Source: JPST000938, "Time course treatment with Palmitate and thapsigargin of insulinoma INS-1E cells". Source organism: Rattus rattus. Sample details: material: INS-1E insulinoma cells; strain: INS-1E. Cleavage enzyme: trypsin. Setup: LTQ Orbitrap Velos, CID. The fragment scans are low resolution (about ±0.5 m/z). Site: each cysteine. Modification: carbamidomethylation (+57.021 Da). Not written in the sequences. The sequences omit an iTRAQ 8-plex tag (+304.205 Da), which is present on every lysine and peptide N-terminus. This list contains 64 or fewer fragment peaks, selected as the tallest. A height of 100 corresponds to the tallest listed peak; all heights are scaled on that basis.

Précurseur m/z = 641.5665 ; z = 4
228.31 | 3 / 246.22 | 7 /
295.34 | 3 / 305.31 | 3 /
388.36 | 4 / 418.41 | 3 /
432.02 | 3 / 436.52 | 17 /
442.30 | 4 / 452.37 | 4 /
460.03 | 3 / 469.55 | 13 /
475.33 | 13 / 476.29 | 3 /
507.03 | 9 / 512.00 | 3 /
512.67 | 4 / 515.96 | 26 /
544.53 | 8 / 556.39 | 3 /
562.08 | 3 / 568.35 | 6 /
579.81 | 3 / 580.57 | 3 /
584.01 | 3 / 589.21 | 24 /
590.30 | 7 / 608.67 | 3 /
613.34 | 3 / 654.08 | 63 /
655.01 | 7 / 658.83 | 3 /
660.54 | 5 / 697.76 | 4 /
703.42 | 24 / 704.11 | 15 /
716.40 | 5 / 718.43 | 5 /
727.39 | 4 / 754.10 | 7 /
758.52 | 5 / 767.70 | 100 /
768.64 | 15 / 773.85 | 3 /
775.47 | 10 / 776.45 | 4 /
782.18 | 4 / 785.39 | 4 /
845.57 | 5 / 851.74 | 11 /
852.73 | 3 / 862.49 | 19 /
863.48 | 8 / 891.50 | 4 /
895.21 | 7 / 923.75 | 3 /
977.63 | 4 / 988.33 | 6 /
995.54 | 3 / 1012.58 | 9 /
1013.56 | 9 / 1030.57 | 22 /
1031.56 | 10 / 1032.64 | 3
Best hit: M(+15.99)DCFKVQPASGENGGDAR
Match confidence: 99%
Alternatives: n/a
Modified residues: oxidation on M1
Intensity explained: 61%
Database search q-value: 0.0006
Measured neutral mass: 2562.237 Da
Stretches of unproven order: D2-C3, F4-K5, P8-A9, E12-N13, G15-D16, A17-R18
Peak annotations:
m/z 246.22: y2
m/z 418.41: y4
m/z 452.37: b1
m/z 475.33: y5
m/z 476.29: y5 isotope
m/z 507.03: y11-H2O²⁺
m/z 515.96: y11²⁺
m/z 654.08: b5²⁺
m/z 703.42: b6²⁺
m/z 718.43: y7
m/z 727.39: b3
m/z 767.70: b7²⁺
m/z 775.47: y8
m/z 776.45: y8 isotope
m/z 851.74: b9²⁺
m/z 862.49: y9
m/z 863.48: y9 isotope
m/z 895.21: b10²⁺
m/z 923.75: b11²⁺
m/z 1012.58: y11-H2O
m/z 1030.57: y11
m/z 1031.56: y11 isotope